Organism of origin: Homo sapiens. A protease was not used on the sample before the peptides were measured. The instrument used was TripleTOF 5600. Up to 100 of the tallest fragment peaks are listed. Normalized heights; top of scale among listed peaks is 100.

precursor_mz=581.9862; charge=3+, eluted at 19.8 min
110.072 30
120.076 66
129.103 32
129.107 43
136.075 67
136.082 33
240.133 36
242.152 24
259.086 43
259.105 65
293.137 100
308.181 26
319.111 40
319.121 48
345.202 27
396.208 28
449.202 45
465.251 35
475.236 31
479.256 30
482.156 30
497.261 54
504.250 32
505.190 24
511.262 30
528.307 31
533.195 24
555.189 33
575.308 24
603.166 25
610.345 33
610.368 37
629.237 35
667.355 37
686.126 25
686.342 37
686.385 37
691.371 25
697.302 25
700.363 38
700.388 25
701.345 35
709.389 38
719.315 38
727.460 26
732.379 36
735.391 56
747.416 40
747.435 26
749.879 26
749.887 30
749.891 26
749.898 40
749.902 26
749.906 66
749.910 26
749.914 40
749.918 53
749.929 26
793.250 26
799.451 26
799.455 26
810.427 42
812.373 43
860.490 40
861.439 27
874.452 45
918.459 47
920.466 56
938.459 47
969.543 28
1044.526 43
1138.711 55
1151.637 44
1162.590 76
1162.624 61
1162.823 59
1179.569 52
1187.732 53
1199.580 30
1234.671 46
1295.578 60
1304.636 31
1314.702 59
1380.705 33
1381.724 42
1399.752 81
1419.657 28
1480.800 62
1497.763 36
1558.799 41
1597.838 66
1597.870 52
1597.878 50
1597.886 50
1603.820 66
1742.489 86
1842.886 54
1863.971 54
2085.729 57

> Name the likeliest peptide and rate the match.
#1 [Gln->pyro-Glu]-QKKEIHLYQTFVVQ | 0.99

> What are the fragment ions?
345.202 y3 +VVQ, 240.133 b2 +[Gln->pyro-Glu]-QK, 497.261 b4 +KE, 610.345 b5 +I, 747.416 b6 +H, 860.490 b7 +L, 1151.637 b9 +YQ, 1399.752 b11 +TF, 700.363 b11^2+, 749.906 b12^2+ +V, 1597.870 b13 +V, 799.451 b13^2+, 575.308 y5-H2O, 479.256 b4-H2O, 1234.671 b10-H2O, 1381.724 b11-H2O, 691.371 b11-H2O^2+, 1480.800 b12-H2O, 110.072 immonium H, 136.075 immonium Y

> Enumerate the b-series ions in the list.
b2, b4, b5, b6, b7, b9, b11, b12 and b13.